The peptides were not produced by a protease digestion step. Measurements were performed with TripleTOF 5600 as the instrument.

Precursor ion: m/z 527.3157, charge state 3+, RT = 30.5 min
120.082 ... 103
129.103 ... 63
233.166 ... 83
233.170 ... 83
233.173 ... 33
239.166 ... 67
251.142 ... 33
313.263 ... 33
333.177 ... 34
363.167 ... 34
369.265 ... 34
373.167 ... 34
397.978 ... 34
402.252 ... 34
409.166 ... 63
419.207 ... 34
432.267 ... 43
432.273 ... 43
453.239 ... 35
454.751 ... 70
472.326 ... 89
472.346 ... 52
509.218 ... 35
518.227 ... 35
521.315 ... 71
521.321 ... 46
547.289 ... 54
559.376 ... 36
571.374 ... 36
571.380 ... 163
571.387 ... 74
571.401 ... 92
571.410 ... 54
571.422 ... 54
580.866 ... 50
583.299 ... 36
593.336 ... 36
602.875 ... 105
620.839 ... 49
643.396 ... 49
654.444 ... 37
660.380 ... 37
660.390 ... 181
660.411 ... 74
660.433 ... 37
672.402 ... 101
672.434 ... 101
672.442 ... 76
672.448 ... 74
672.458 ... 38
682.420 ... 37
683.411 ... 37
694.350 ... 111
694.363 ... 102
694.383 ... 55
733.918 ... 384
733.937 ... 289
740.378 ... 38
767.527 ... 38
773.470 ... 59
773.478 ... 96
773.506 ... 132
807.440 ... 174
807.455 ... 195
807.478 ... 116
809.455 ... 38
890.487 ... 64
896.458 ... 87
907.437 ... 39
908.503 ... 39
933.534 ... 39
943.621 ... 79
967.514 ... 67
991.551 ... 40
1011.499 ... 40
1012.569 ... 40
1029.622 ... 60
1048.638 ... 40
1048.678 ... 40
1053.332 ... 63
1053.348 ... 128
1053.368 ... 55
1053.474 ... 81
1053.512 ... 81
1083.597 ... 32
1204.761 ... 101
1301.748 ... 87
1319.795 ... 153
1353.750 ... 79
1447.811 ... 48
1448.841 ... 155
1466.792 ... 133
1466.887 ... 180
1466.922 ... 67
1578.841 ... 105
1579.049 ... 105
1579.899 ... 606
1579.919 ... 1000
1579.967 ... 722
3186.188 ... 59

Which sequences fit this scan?
IFDRFKTTVARLI
Estimated confidence: 0.99

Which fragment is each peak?
mz,ion
472.326,y4
571.387,y5
672.442,y6
773.478,y7
1048.638,y9
1204.761,y10
602.875,y10++
1319.795,y11
660.390,y11++
733.937,y12++
807.455,b6
908.503,b7
454.751,b7++
1448.841,b12
1301.748,y11-H2O
890.487,b7-H2O
991.551,b8-H2O
233.166,a2
521.315,precursor-H2O+++
419.207,int FDR
432.273,int RFK
120.082,F immonium

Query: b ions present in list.
b6, b7 and b12.

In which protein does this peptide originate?
Equilibrative nucleobase transporter 1 (SLC43A3, Q8NBI5), residues 91 to 103.

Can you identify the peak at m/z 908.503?
That's b7 at m/z 908.503, in other words the first 7 residues (IFDRFKT), charge 1+.

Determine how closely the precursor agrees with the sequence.
The calculated m/z equals 527.3155; accordingly, the error equals +0.4 ppm.